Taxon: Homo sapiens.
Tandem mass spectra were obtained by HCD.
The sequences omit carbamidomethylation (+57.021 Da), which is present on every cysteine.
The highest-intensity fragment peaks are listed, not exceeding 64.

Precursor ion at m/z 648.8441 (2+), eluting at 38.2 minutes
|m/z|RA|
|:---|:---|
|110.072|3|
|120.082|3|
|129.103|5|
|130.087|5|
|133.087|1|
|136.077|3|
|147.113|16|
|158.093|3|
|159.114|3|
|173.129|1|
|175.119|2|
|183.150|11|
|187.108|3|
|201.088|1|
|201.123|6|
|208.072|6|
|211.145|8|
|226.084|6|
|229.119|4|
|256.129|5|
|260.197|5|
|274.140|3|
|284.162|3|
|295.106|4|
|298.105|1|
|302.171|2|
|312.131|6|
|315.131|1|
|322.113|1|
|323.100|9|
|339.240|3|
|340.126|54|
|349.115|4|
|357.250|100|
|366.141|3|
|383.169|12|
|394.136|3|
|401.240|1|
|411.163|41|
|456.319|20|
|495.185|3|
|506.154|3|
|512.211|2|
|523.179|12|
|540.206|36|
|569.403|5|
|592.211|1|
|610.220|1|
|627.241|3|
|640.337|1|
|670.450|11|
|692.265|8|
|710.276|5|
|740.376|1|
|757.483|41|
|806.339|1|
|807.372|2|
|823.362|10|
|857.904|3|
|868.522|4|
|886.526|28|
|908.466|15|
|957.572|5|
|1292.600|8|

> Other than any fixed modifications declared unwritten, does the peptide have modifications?
Yes, as follows: cyclisation to pyroglutamate on the N-terminus.

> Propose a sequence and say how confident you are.
* [Gln->pyro-Glu]-QNNAESTIVPIK [0.99]

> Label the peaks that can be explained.
| m/z | ion |
|---|---|
| 129.103 | y1-H2O+ |
| 130.087 | y1-NH3+ |
| 147.113 | y1+ |
| 183.150 | int(PI-CO) |
| 201.088 | int(AE) |
| 208.072 | b2-H2O+ |
| 211.145 | int(PI) |
| 226.084 | b2+ |
| 260.197 | y2+ |
| 284.162 | int(STI-H2O) |
| 302.171 | int(STI) |
| 312.131 | a3+ |
| 315.131 | int(NAE) |
| 322.113 | b3-H2O+ |
| 323.100 | b3-NH3+ |
| 339.240 | y3-H2O+ |
| 340.126 | b3+ |
| 357.250 | y3+ |
| 383.169 | a4+ |
| 394.136 | b4-NH3+ |
| 401.240 | int(STIV) |
| 411.163 | b4+ |
| 456.319 | y4+ |
| 512.211 | a5+ |
| 523.179 | b5-NH3+ |
| 540.206 | b5+ |
| 569.403 | y5+ |
| 627.241 | b6+ |
| 640.337 | prec-NH3++ |
| 670.450 | y6+ |
| 710.276 | b7-H2O+ |
| 757.483 | y7+ |
| 823.362 | b8-H2O+ |
| 868.522 | y8-H2O+ |
| 886.526 | y8+ |
| 957.572 | y9+ |

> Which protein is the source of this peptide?
Low-density lipoprotein receptor class A domain-containing protein 4 (LDLRAD4, O15165), residues 285 to 296.

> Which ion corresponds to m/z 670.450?
m/z 670.450 is due to y6+, that is, the last 6 residues (TIVPIK), charge 1+.

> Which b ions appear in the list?
b2, b3, b4, b5 and b6.

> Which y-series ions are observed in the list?
y1, y2, y3, y4, y5, y6, y7, y8 and y9.